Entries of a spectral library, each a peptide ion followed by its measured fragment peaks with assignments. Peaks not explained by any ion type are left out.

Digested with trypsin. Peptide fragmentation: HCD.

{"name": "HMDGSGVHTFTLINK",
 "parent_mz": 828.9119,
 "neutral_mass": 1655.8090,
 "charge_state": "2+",
 "peaks": {"110.072": [100, "immonium H"],"129.103": [34, "y1-H2O"],"130.087": [8, "y1-NH3"],"147.114": [16, "y1"],"241.113": [19, "a2"],"243.147": [5, "y2-H2O"],"244.129": [15, "y2-NH3"],"261.157": [58, "y2"],"269.108": [64, "b2"],"366.125": [12, "b3-H2O"],"374.240": [22, "y3"],"384.135": [16, "b3"],"411.174": [9, "b8 2+"],"452.694": [7, "b9-H2O 2+"],"461.697": [15, "b9 2+"],"487.327": [11, "y4"],"526.228": [8, "b10-H2O 2+"],"535.235": [9, "b10 2+"],"576.750": [72, "b11-H2O 2+"],"585.756": [35, "b11 2+"],"588.374": [9, "y5"],"633.292": [28, "b12-H2O 2+"],"642.298": [15, "b12 2+"],"656.286": [12, "a7"],"684.279": [22, "b7"],"735.443": [8, "y6"],"819.912": [6, "precursor-H2O 2+"],"820.412": [7, "precursor-H2O 2+ isotope"],"821.340": [16, "b8"],"836.496": [9, "y7"],"904.385": [6, "b9-H2O"],"922.393": [7, "b9"],"973.559": [9, "y8"],"1069.456": [7, "b10"],"1152.494": [9, "b11-H2O"],"1170.509": [5, "b11"],"1265.589": [10, "b12-H2O"],"1273.686": [7, "y12"],"1283.587": [14, "b12"],"1388.719": [21, "y13"],"1396.670": [10, "b13"],"1519.761": [10, "y14"]}}
Conf.: very strong

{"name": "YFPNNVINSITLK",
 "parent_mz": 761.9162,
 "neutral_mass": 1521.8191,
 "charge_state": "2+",
 "peaks": {"120.081": [100, "immonium F"],"129.103": [69, "y1-H2O"],"130.087": [16, "y1-NH3"],"136.076": [67, "immonium Y"],"147.114": [33, "y1"],"260.199": [11, "y2"],"283.146": [29, "a2"],"606.851": [10, "y11 2+"],"675.412": [16, "y6"],"788.494": [27, "y7"],"1001.611": [13, "y9"],"1115.648": [12, "y10"],"1212.698": [15, "y11"]}}
Conf.: very strong